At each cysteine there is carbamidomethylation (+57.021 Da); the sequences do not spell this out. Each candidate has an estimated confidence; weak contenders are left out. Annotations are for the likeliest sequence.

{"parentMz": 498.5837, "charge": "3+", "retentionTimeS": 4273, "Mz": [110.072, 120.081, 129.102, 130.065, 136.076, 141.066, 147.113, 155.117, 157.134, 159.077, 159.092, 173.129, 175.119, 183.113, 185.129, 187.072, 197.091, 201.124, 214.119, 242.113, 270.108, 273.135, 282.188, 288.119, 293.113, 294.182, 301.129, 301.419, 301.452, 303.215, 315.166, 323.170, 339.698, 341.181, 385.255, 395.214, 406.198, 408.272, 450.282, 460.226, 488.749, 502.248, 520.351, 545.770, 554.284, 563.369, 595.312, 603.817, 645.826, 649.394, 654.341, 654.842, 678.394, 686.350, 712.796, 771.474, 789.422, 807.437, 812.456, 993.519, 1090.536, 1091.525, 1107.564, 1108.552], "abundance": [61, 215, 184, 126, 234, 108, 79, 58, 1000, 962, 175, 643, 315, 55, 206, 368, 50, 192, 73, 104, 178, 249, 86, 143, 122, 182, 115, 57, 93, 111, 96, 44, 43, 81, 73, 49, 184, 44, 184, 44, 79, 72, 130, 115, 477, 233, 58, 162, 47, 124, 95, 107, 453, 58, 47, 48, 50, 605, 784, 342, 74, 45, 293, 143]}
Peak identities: 175.119 = y1 +R, 303.215 = y2 +K, 450.282 = y3 +F, 563.369 = y4 +L, 282.188 = y4++, 678.394 = y5 +D, 339.698 = y5++, 807.437 = y6 +E, 993.519 = y7 +W, 1107.564 = y8 +N, 554.284 = y8++, 603.817 = y9++ +V, 654.341 = y10++ +T, 187.072 = b2 +DA, 288.119 = b3 +T, 789.422 = y6-H2O, 395.214 = y6-H2O++, 488.749 = y7-NH3++, 1090.536 = y8-NH3, 545.770 = y8-NH3++, 595.312 = y9-NH3++, 645.826 = y10-NH3++, 270.108 = b3-H2O, 159.077 = a2, 173.129 = int(TV-CO), 183.113 = int(TV-H2O), 201.124 = int(TV), 214.119 = int(VN), 273.135 = int(NW-CO), 301.129 = int(NW), 315.166 = int(TVN), 120.081 = imm. F, 159.092 = imm. W, 654.842 = y10++ M+1
Top candidate: DATVNWEDLFKR [confident, 99%]
Modified residues: none
Formula: C67H100N18O21
Calculated mass: 1492.7310 Da
Error: -1.2 ppm
Explained intensity: 62%
Backbone bonds with an ion: 10 of 11
Protein match: Uncharacterized protein isoform X1 (LOC101882795, A0AC58HXM7)
Protein positions: 923-934
Taxon: Danio rerio
Observed mass: 1492.729 Da
Order taken from the database: D1-A2

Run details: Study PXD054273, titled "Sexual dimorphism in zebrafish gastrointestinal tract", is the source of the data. Sample organism: Danio rerio. Recorded for this sample: material: gastrointestinal tract. The proteins were cleaved with trypsin. Acquisition: HCD on Q Exactive HF.